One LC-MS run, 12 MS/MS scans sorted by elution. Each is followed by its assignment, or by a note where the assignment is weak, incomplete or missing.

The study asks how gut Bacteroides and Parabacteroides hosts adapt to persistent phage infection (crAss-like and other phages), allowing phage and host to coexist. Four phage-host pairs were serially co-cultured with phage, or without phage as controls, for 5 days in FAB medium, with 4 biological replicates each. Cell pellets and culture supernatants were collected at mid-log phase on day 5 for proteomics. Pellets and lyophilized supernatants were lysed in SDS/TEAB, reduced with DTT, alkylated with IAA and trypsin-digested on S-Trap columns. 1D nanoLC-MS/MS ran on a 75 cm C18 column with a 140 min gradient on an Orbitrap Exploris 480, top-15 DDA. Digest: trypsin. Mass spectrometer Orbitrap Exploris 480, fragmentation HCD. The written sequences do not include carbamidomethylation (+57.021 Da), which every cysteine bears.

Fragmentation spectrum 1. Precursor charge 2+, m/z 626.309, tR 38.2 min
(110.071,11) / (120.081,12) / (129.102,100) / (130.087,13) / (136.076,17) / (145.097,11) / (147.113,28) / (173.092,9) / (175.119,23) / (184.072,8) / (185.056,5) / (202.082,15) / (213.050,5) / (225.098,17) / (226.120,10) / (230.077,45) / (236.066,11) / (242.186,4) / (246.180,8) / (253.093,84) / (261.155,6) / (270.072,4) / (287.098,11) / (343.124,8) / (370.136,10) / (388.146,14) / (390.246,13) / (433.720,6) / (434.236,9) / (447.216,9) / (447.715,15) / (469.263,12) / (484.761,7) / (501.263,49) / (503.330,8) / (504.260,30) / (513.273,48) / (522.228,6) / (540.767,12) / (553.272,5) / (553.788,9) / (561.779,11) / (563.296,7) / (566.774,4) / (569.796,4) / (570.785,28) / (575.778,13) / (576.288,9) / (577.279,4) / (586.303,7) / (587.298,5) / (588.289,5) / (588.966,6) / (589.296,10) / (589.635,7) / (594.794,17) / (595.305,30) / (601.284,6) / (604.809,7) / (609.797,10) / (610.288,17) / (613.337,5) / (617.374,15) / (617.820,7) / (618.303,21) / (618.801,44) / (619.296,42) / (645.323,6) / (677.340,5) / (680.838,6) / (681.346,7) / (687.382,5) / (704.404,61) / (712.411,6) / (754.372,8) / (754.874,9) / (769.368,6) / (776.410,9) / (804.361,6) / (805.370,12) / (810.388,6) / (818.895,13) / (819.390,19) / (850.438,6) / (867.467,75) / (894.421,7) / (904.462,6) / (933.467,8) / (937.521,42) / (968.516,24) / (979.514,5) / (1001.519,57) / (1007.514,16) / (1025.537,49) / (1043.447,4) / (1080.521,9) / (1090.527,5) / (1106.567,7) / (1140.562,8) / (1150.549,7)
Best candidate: TAFKNNEWNK, fairly high
Assignments: 120.081 -> F immonium, 129.102 -> y1-H2O, 130.087 -> y1-NH3, 145.097 -> a2, 147.113 -> y1, 173.092 -> b2, 261.155 -> y2, 566.774 -> y9-H2O 2+, 575.778 -> y9 2+, 576.288 -> y4, 804.361 -> y6, 805.370 -> b7, 1150.549 -> y9

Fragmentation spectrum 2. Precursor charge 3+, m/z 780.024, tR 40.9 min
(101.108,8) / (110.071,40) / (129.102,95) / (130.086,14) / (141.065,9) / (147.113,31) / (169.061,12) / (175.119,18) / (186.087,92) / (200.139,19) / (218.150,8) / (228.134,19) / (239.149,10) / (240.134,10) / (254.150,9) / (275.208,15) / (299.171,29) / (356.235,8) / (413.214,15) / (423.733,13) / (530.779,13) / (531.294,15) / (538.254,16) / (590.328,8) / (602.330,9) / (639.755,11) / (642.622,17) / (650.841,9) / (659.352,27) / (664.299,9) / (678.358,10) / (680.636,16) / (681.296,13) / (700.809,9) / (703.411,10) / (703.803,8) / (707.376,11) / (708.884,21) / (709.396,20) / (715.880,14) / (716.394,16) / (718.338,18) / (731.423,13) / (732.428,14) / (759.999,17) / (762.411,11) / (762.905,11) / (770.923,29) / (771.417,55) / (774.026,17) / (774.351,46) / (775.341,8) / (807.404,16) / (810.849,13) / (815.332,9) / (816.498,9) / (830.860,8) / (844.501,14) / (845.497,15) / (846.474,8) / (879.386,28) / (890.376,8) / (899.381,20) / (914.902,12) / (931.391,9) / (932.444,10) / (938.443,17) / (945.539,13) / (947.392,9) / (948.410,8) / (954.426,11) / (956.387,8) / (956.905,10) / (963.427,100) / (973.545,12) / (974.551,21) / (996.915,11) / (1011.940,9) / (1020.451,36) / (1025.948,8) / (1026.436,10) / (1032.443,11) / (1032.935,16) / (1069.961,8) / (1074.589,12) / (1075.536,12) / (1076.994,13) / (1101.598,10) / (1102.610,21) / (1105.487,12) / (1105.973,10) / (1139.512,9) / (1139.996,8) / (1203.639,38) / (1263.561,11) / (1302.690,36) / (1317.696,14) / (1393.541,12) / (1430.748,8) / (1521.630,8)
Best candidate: unassigned

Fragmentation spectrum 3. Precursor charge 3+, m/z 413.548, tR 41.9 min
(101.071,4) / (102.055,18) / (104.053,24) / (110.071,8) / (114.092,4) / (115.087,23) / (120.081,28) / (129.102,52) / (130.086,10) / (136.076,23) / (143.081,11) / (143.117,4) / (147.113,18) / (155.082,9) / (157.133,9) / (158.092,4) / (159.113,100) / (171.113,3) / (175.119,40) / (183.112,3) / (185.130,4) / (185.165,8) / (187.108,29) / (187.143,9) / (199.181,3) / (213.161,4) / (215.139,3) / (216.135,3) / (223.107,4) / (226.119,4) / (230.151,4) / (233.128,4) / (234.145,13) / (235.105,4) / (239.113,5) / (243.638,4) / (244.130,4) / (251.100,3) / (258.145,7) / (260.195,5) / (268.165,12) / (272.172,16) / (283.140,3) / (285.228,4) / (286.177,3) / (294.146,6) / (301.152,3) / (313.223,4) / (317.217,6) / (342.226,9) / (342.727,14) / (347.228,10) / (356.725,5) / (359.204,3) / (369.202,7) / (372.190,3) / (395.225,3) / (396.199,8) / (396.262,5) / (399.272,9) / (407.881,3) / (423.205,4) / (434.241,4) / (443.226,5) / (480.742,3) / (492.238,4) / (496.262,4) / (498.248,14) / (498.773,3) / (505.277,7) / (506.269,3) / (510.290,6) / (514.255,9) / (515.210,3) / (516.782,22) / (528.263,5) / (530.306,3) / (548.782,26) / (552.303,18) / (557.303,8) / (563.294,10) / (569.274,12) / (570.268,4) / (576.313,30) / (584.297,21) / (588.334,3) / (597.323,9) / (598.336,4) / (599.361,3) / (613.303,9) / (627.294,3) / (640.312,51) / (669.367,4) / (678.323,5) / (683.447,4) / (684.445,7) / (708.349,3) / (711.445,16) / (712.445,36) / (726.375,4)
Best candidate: AALRAEGFM[Oxidation]TR, high
Assignments: 102.055 -> E immonium, 104.053 -> M immonium, 115.087 -> a2, 120.081 -> F immonium, 143.081 -> b2, 158.092 -> y1-NH3, 175.119 -> y1, 359.204 -> y3-CH4SO, 407.881 -> p-NH3 3+, 423.205 -> y3, 492.238 -> y8 2+, 506.269 -> y4-CH4SO, 516.782 -> y9-CH4SO 2+, 548.782 -> y9 2+, 552.303 -> y10-CH4SO 2+, 563.294 -> y5-CH4SO, 570.268 -> y4, 584.297 -> y10 2+, 627.294 -> y5, 669.367 -> b7
Apparently also in the isolation window: GDKAAAESYLSK [z=3] - 147.113 -> y1, 234.145 -> y2, 301.152 -> b3, 347.228 -> y3, 372.190 -> b4, 443.226 -> b5, 510.290 -> y4, 597.323 -> y5

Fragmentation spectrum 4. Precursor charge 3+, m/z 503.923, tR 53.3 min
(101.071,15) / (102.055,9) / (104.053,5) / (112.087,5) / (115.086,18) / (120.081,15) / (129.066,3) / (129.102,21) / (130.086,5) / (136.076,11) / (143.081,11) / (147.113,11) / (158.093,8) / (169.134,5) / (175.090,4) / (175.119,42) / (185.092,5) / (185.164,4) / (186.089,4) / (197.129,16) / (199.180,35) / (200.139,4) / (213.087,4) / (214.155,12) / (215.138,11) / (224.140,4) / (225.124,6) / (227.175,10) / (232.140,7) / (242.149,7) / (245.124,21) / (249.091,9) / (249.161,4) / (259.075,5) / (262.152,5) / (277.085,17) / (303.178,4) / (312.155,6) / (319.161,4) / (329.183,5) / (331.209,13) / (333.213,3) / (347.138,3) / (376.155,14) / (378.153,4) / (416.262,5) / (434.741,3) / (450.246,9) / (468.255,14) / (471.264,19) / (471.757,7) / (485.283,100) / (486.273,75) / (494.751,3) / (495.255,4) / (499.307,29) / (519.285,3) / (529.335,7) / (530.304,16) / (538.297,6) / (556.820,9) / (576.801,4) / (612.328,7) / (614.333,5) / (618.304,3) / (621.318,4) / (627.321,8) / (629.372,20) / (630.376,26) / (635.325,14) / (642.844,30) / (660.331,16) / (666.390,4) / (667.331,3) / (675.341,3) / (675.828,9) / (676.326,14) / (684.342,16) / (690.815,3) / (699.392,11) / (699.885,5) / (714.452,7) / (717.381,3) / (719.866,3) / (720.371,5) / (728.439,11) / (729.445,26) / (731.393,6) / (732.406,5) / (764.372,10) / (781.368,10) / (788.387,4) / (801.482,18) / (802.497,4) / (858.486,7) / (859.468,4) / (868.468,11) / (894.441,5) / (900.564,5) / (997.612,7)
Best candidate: AANTDEELKSYLR, fairly high
Organism: Bacteroides intestinalis
Assignments: 102.055 -> E immonium, 112.087 -> R-NH3 immonium, 115.086 -> a2, 136.076 -> Y immonium, 143.081 -> b2, 158.093 -> y1-NH3, 175.119 -> y1, 519.285 -> y8 2+, 538.297 -> y4, 576.801 -> y9 2+, 627.321 -> y10 2+, 666.390 -> y5, 675.341 -> y11-H2O 2+, 675.828 -> y11-NH3 2+, 676.326 -> y11-NH3 2+ iso1, 684.342 -> y11 2+, 719.866 -> y12 2+, 720.371 -> y12 2+ iso1
Apparently also in the isolation window: M[Oxidation]EVVNALGR [z=2] - 232.140 -> y2, 277.085 -> b2, 376.155 -> b3, 416.262 -> y4, 530.304 -> y5, 629.372 -> y6, 728.439 -> y7

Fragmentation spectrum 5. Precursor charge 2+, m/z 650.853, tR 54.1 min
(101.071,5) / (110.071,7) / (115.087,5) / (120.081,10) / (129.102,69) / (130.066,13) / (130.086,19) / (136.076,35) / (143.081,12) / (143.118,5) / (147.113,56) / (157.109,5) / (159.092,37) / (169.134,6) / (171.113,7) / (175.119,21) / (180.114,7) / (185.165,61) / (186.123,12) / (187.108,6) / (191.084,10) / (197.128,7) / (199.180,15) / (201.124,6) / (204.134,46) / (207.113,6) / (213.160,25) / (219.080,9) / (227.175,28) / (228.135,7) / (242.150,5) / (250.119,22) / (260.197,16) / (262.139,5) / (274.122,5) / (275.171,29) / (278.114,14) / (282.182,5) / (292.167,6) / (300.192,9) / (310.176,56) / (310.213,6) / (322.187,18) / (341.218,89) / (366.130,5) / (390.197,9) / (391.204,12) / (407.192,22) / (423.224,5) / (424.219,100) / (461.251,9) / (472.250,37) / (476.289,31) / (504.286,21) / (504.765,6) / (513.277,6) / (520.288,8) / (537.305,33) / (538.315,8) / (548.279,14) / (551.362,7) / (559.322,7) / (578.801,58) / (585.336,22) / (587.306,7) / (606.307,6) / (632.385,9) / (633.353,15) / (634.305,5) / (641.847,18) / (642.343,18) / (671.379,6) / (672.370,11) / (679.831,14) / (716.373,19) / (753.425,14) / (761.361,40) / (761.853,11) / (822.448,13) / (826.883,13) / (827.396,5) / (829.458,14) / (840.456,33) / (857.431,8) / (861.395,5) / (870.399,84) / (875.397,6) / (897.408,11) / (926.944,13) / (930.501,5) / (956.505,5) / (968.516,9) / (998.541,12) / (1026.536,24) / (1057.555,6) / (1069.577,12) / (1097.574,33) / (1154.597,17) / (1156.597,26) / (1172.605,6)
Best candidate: RTVDIPASWAGK, high
Assignments: 129.102 -> y1-H2O, 130.086 -> y1-NH3, 147.113 -> y1, 159.092 -> W immonium, 186.123 -> y2-H2O, 187.108 -> y2-NH3, 204.134 -> y2, 275.171 -> y3, 282.182 -> IPA internal, 461.251 -> y4, 472.250 -> b4, 504.765 -> b9-H2O 2+, 513.277 -> y10-H2O 2+, 548.279 -> y5, 585.336 -> b5, 641.847 -> p-H2O 2+, 642.343 -> p-NH3 2+, 716.373 -> y7, 753.425 -> b7, 822.448 -> b8-H2O, 829.458 -> y8, 840.456 -> b8, 998.541 -> a9, 1026.536 -> b9, 1069.577 -> a10, 1097.574 -> b10, 1154.597 -> b11

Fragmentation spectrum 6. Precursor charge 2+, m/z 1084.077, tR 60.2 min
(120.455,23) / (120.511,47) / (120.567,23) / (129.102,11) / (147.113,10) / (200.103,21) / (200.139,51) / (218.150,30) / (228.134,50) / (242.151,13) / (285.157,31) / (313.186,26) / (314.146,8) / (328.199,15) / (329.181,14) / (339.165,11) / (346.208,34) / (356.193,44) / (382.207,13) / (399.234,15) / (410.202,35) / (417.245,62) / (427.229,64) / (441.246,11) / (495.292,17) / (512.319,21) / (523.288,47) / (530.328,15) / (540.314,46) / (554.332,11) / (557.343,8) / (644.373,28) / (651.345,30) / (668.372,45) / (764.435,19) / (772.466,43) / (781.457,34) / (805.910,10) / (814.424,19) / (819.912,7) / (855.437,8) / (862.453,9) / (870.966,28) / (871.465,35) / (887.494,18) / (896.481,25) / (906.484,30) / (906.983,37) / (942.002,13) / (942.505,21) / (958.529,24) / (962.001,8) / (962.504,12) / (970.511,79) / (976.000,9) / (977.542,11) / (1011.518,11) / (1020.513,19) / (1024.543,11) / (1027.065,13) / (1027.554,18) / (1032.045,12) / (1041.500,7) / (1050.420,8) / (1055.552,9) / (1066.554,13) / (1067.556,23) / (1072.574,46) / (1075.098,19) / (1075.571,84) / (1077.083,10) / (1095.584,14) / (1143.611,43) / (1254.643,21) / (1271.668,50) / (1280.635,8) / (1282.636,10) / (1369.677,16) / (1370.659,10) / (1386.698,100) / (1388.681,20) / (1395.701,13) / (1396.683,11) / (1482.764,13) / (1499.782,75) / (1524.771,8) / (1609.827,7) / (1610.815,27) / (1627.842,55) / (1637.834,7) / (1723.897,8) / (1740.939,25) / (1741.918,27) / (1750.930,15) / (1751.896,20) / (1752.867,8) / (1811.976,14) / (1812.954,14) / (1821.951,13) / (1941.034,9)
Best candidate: NIGAALQIDQANADKNIAQAK, high
Assignments: 129.102 -> y1-H2O, 147.113 -> y1, 200.103 -> QA internal, 200.139 -> a2, 218.150 -> y2, 228.134 -> b2, 242.151 -> LQ internal, 285.157 -> b3, 313.186 -> ALQ internal, 314.146 -> QAN internal, 328.199 -> y3-H2O, 329.181 -> y3-NH3, 339.165 -> b4-NH3, 346.208 -> y3, 356.193 -> b4, 399.234 -> y4-H2O, 410.202 -> b5-NH3, 417.245 -> y4, 427.229 -> b5, 512.319 -> a6, 523.288 -> b6-NH3, 530.328 -> y5, 540.314 -> b6, 644.373 -> y6, 651.345 -> b7-NH3, 668.372 -> b7, 764.435 -> b8-NH3, 772.466 -> y7, 781.457 -> b8, 805.910 -> y15-NH3 2+, 814.424 -> y15 2+, 862.453 -> y16-NH3 2+, 870.966 -> y16 2+, 871.465 -> y16 2+ iso1, 887.494 -> y8, 896.481 -> b9, 906.484 -> y17 2+, 906.983 -> y17 2+ iso1, 942.002 -> y18 2+, 942.505 -> y18 2+ iso1, 958.529 -> y9, 962.001 -> y19-NH3 2+, 962.504 -> y19-NH3 2+ iso1, 970.511 -> y19 2+, 1024.543 -> b10, 1027.065 -> y20 2+, 1055.552 -> y10-NH3, 1072.574 -> y10, 1075.571 -> p-NH3 2+, 1095.584 -> b11, 1143.611 -> y11, 1254.643 -> y12-NH3, 1271.668 -> y12, 1369.677 -> y13-NH3, 1386.698 -> y13, 1482.764 -> y14-NH3, 1499.782 -> y14, 1609.827 -> y15-H2O, 1610.815 -> y15-NH3, 1627.842 -> y15, 1637.834 -> b16, 1723.897 -> y16-NH3, 1811.976 -> y17, 1821.951 -> b18

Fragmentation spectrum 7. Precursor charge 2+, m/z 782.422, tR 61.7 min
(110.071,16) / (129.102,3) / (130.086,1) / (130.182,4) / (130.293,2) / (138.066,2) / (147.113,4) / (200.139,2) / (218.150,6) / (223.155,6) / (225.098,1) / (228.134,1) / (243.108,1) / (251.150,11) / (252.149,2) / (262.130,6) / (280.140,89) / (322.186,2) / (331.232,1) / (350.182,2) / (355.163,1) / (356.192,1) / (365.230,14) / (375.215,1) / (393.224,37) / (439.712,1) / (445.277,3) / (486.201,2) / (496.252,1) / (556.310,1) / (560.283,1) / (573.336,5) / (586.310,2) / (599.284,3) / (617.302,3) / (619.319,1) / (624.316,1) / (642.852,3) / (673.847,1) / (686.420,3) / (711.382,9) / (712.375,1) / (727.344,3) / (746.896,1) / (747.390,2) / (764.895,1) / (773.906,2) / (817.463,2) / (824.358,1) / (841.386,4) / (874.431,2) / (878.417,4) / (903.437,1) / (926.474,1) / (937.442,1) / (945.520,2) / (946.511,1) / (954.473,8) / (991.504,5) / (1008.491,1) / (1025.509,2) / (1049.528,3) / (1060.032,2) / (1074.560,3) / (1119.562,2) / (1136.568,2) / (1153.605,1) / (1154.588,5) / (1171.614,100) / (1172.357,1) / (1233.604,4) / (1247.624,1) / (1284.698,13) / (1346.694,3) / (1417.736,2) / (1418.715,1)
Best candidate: AAHLPEQMIQNIAK, high
Assignments: 110.071 -> H immonium, 129.102 -> y1-H2O, 130.086 -> y1-NH3, 147.113 -> y1, 200.139 -> y2-H2O, 218.150 -> y2, 223.155 -> HL-CO internal, 228.134 -> NI internal, 243.108 -> QN internal, 251.150 -> HL internal, 252.149 -> a3, 262.130 -> b3-H2O, 280.140 -> b3, 322.186 -> AHL internal, 331.232 -> y3, 355.163 -> PEQ internal, 356.192 -> IQN internal, 365.230 -> a4, 375.215 -> b4-H2O, 393.224 -> b4, 439.712 -> b8 2+, 445.277 -> y4, 486.201 -> PEQM internal, 496.252 -> b9 2+, 556.310 -> y5-NH3, 560.283 -> b10 2+, 573.336 -> y5, 586.310 -> y10 2+, 599.284 -> PEQMI internal, 617.302 -> b11 2+, 619.319 -> b6, 642.852 -> y11 2+, 673.847 -> b12 2+, 686.420 -> y6, 711.382 -> y12 2+, 727.344 -> PEQMIQ internal, 746.896 -> y13 2+, 773.906 -> p-NH3 2+, 817.463 -> y7, 878.417 -> b8, 945.520 -> y8, 991.504 -> b9, 1074.560 -> y9, 1119.562 -> b10, 1153.605 -> y10-H2O, 1154.588 -> y10-NH3, 1171.614 -> y10, 1233.604 -> b11, 1284.698 -> y11, 1346.694 -> b12, 1417.736 -> b13

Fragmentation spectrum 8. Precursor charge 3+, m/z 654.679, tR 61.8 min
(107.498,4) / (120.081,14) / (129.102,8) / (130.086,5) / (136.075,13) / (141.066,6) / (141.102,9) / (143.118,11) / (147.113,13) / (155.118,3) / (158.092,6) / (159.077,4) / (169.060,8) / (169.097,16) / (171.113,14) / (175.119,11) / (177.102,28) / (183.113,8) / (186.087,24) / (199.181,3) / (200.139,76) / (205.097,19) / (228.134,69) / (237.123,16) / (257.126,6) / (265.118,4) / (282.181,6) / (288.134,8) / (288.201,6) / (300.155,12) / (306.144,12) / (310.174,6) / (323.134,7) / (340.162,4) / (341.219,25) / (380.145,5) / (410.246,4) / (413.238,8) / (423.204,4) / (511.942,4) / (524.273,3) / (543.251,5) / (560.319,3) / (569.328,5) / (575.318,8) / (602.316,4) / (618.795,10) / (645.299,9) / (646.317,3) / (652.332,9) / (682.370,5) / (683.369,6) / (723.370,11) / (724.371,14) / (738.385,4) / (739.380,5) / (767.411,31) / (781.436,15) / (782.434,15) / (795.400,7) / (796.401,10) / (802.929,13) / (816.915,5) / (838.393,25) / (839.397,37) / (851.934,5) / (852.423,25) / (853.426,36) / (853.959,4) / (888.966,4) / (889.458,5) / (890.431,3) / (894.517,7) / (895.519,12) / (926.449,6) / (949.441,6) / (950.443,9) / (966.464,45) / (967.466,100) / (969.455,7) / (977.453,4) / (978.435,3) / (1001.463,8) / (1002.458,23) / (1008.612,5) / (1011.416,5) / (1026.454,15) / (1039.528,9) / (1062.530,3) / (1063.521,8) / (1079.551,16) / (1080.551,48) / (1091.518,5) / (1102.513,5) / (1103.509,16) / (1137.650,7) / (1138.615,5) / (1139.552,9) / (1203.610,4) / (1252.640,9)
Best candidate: ANATAPAINVLETEKEYK, fairly high
Assignments: 129.102 -> y1-H2O, 130.086 -> y1-NH3, 136.075 -> Y immonium, 147.113 -> y1, 158.092 -> a2, 169.060 -> b2-NH3, 186.087 -> b2, 257.126 -> b3, 310.174 -> y2, 340.162 -> b4-H2O, 683.369 -> y11 2+, 767.411 -> y13 2+, 802.929 -> y14 2+, 888.966 -> y16 2+, 926.449 -> y7, 1039.528 -> y8, 1138.615 -> y9, 1252.640 -> y10
Apparently also in the isolation window: NLINGGYTGELR [z=2] - 175.119 -> y1, 228.134 -> b2, 288.201 -> y2, 341.219 -> b3, 575.318 -> y5, 795.400 -> y7, 852.423 -> y8, 890.431 -> b9, 966.464 -> y9, 1079.551 -> y10

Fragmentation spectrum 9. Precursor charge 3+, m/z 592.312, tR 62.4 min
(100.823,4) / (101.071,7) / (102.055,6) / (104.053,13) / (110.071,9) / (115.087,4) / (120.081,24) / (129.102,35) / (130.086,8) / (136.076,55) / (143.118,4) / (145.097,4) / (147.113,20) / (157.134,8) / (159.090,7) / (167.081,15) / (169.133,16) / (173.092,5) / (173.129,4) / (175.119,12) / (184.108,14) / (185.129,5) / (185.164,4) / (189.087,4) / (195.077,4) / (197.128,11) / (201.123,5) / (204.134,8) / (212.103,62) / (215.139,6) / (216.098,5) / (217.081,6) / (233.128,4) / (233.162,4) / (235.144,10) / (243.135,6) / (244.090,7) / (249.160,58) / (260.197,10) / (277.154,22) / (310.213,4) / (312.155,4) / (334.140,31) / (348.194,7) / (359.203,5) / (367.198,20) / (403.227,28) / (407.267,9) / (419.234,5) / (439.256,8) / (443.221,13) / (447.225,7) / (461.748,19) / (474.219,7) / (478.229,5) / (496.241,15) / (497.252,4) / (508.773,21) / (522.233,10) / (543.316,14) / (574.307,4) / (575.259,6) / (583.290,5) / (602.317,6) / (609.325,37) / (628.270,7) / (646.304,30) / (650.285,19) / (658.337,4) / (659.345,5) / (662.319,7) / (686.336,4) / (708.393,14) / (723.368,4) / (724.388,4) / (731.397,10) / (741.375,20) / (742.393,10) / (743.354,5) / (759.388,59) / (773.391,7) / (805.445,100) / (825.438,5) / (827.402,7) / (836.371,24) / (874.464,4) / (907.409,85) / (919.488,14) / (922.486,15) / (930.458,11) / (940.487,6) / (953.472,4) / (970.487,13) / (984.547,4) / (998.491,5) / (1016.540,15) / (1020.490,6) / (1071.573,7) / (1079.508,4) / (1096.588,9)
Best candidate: TDKETALPNPVIEYGK, high
Assignments: 102.055 -> E immonium, 129.102 -> y1-H2O, 130.086 -> y1-NH3, 136.076 -> Y immonium, 147.113 -> y1, 173.092 -> b3 2+, 189.087 -> a2, 204.134 -> y2, 217.081 -> b2, 310.213 -> PVI internal, 367.198 -> y3, 403.227 -> y7 2+, 439.256 -> PVIE internal, 474.219 -> b4, 478.229 -> y4-H2O, 496.241 -> y4, 508.773 -> y9 2+, 602.317 -> PVIEY internal, 609.325 -> y5, 646.304 -> b6, 708.393 -> y6, 731.397 -> a7, 741.375 -> b7-H2O, 759.388 -> b7, 805.445 -> y7, 919.488 -> y8, 970.487 -> b9, 1016.540 -> y9
Apparently also in the isolation window: YIAWQSMER [z=2] - 175.119 -> y1, 277.154 -> b2, 348.194 -> b3, 522.233 -> y4, 836.371 -> y6, 907.409 -> y7, 1020.490 -> y8

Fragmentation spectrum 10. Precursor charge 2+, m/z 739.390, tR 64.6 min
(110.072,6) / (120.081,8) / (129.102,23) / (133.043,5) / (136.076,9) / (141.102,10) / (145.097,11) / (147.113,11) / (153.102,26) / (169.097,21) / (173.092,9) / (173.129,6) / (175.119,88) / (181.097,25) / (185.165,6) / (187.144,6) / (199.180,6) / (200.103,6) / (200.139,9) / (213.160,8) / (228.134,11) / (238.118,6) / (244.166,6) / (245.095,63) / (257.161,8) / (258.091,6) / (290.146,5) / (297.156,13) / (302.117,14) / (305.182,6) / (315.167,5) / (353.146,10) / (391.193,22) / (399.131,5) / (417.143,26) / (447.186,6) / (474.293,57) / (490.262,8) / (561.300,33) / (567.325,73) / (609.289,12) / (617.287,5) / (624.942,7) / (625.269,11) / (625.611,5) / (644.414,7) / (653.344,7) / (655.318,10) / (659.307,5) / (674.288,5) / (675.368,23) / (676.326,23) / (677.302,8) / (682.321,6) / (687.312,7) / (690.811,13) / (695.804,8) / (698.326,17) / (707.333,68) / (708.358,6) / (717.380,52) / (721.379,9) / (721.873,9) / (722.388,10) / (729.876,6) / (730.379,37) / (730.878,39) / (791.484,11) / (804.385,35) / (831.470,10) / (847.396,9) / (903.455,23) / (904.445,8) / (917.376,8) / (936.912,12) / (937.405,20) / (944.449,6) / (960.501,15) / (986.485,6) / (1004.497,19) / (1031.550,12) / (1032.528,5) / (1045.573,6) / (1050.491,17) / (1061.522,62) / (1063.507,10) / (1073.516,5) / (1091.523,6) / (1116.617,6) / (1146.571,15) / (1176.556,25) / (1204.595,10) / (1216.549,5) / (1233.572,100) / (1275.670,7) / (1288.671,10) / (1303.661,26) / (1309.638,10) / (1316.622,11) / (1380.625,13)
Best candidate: TAGDADRFGISLVR, high
Assignments: 120.081 -> F immonium, 145.097 -> a2, 173.092 -> b2, 175.119 -> y1, 257.161 -> y2-NH3, 474.293 -> y8 2+, 567.325 -> y10 2+, 644.414 -> y6, 653.344 -> y12 2+, 659.307 -> a7, 687.312 -> b7, 730.379 -> p-H2O 2+, 730.878 -> p-NH3 2+, 791.484 -> y7, 986.485 -> b10-H2O, 1004.497 -> b10, 1045.573 -> y9-NH3, 1073.516 -> b11-H2O, 1091.523 -> b11, 1116.617 -> y10-NH3, 1204.595 -> b12, 1275.670 -> a13, 1288.671 -> y12-NH3, 1303.661 -> b13

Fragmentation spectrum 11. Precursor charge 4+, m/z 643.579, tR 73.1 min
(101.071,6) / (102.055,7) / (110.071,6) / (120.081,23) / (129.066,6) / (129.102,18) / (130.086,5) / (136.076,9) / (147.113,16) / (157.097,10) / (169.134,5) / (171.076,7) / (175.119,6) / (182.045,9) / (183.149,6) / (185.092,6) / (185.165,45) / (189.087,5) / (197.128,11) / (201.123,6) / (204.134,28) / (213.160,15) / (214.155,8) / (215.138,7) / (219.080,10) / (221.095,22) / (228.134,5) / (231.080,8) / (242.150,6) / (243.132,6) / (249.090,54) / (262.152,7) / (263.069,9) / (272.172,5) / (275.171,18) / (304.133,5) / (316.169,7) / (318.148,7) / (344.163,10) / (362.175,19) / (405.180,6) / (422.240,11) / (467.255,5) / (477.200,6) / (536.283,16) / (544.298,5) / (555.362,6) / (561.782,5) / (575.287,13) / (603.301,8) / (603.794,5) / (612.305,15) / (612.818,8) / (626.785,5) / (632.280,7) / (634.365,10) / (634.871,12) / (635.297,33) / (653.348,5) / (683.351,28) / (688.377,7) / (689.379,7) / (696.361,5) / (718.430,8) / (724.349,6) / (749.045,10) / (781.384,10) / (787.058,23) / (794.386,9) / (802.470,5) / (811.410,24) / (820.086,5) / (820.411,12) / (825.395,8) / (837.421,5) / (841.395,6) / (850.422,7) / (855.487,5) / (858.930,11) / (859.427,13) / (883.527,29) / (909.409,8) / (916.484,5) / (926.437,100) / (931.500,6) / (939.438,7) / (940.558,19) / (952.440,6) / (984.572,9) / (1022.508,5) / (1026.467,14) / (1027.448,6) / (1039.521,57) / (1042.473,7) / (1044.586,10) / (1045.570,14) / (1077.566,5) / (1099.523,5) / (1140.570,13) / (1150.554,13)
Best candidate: LVDLRDPQNESSNTFHYALVPR, fairly high
Assignments: 101.071 -> Q immonium, 102.055 -> E immonium, 110.071 -> H immonium, 120.081 -> F immonium, 136.076 -> Y immonium, 175.119 -> y1, 185.165 -> a2, 213.160 -> b2, 272.172 -> y2, 555.362 -> y5, 696.361 -> y12 2+, 718.430 -> y6, 787.058 -> y20 3+, 820.086 -> y21 3+, 855.487 -> y7, 858.930 -> b15 2+, 859.427 -> b15 2+ iso1, 1150.554 -> b20 2+
Apparently also in the isolation window: M[Oxidation]TIDQFNFAGK [z=2] - 147.113 -> y1, 204.134 -> y2, 249.090 -> b2, 275.171 -> y3, 362.175 -> b3, 422.240 -> y4, 477.200 -> b4, 536.283 -> y5, 683.351 -> y6, 811.410 -> y7, 926.437 -> y8, 1039.521 -> y9, 1140.570 -> y10

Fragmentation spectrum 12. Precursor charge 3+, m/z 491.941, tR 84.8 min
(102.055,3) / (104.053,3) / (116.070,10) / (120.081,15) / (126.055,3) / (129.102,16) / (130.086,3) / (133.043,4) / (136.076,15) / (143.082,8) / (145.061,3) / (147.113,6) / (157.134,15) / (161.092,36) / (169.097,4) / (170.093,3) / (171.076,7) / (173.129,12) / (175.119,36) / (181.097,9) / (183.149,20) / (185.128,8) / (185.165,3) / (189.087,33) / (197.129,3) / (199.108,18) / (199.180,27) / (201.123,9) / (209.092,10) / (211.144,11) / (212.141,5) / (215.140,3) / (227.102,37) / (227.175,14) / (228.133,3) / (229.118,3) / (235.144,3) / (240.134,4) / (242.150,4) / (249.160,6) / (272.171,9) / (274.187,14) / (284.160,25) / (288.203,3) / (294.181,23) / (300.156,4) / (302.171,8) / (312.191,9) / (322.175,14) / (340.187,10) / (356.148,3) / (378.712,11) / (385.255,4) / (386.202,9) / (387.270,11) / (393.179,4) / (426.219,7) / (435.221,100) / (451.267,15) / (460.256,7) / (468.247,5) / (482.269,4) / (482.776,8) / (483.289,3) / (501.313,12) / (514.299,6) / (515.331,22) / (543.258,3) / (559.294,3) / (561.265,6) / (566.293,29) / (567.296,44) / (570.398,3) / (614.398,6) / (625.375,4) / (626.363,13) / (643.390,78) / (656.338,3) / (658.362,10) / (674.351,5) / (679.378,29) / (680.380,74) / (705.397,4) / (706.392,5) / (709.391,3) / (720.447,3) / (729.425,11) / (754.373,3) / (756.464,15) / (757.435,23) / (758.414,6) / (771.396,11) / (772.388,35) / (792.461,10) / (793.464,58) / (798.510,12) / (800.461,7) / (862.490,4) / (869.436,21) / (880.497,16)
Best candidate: QYTPALADLNIVR, fairly high
Assignments: 136.076 -> Y immonium, 175.119 -> y1, 274.187 -> y2, 387.270 -> y3, 393.179 -> b3, 501.313 -> y4, 543.258 -> b5-H2O, 561.265 -> b5, 614.398 -> y5, 656.338 -> b6-H2O, 674.351 -> b6, 729.425 -> y6, 800.461 -> y7